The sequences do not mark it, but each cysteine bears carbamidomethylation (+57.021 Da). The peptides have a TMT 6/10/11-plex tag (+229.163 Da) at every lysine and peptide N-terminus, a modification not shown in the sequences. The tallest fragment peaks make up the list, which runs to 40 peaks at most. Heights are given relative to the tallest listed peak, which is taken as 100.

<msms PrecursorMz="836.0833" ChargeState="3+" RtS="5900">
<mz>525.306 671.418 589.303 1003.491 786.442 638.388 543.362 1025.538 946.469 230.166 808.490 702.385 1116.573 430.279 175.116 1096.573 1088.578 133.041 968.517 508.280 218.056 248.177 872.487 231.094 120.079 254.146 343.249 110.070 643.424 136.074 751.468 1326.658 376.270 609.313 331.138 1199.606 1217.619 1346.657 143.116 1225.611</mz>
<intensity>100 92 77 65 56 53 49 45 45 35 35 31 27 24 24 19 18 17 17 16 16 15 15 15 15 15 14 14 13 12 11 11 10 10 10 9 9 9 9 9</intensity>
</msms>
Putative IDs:
  LSLQN[+0.9840]CGLTEAGCGILPGM[+15.9949]LR	0.80
  LSLQN[+0.9840]CGLTEAGCGILP[+15.9949]GMLR	0.20
Too few site-determining ions to place the modification firmly.
From protein: Ribonuclease inhibitor (Rnh1, Q91VI7); Location: 85-105; Observed mass: 2505.228 Da
Peak assignments for the first candidate:
y1 +R: 175.116
y5: 589.303
y6 +L: 702.385
y8 +GI: 872.487
b1 +L: 343.249
b2 +S: 430.279
b3 +L: 543.362
b4 +Q: 671.418
b5 +N[+0.9840]: 786.442
b6 +C: 946.469
b7 +G: 1003.491
b8 +L: 1116.573
b9 +T: 1217.619
b10 +E: 1346.657
y5-CH4SO: 525.306
y6-CH4SO: 638.388
y7-CH4SO: 751.468
y8-CH4SO: 808.490
y9-CH4SO: 968.517
y10-CH4SO: 1025.538
y11-CH4SO: 1096.573
y12-CH4SO: 1225.611
y13-CH4SO: 1326.658
b9-H2O: 1199.606
a4: 643.424
a8: 1088.578
internal-CG: 218.056
internal-TE: 231.094
internal-CGL: 331.138
C(cam) immonium: 133.041
tag ion: 230.166

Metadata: Organism: Mus musculus. Striatal proteins digested on S-Trap with trypsin/LysC, TMT 11-plex labelled, pooled, high-pH reversed-phase fractionated into 24 fractions; nanoLC on C18 with Orbitrap Exploris 240 plus FAIMS Pro (CV -45/-60), HCD MS/MS. Protease used: trypsin. Acquisition: HCD on Orbitrap Exploris 240.